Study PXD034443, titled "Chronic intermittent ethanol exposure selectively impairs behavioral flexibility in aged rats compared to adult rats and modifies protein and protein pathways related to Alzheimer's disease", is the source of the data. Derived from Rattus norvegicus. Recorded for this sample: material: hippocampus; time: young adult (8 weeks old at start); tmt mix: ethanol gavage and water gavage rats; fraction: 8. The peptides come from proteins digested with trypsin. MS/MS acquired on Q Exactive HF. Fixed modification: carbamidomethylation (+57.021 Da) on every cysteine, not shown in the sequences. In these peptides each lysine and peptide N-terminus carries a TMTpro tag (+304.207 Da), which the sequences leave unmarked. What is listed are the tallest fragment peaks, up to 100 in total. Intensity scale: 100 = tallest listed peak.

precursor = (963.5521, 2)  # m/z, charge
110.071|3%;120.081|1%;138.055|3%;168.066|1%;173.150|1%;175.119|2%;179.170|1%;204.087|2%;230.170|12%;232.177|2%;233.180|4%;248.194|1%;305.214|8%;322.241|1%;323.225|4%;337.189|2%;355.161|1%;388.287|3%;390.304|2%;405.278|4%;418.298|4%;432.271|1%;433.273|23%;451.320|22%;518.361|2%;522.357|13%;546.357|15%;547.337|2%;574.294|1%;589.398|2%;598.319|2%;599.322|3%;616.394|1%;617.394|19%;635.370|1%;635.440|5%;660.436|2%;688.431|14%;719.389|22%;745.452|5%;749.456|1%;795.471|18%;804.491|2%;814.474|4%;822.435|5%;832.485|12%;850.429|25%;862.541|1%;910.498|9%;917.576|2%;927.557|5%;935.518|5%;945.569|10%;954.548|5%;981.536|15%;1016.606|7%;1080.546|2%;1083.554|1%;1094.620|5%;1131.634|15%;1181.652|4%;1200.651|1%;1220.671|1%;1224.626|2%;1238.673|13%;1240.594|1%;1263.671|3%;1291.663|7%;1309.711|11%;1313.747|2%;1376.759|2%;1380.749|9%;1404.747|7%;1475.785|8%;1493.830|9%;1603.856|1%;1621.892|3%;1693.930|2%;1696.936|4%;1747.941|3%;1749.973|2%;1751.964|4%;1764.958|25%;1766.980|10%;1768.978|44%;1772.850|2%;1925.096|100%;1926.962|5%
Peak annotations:
y1	451.320
y2	522.357
y3	635.440
y4	795.471
y5	910.498
y6	981.536
y7	1094.620
y8	1181.652
y9	1238.673
y10	1309.711
y11	1380.749
y12	1493.830
b1	433.273
b2	546.357
b3	617.394
b4	688.431
b5	745.452
b6	832.485
b7	945.569
b8	1016.606
b9	1131.634
b10	1291.663
b11	1404.747
b12	1475.785
y9-18	1220.671
b6-18	814.474
b7-18	927.557
a1	405.278
a2	518.361
a3	589.398
a4	660.436
a6	804.491
a7	917.576
a10	1263.671
a11	1376.759
parent-18^2+	954.548
intact tag	305.214
Peptide: QLAAGSIADCLAK
Reliability: almost certain
Modified residues: only the fixed ones | Formula: C71[13C]14H146N18[15N]4O25S | Calculated mass: 1925.0901 Da | Precursor mass error: -0.2 ppm | Matched intensity: 49% | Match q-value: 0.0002 | Protein match: Plasminogen (Plg, Q01177) | Residues: 40-52 | Organism: Rattus norvegicus | Order taken from the database: none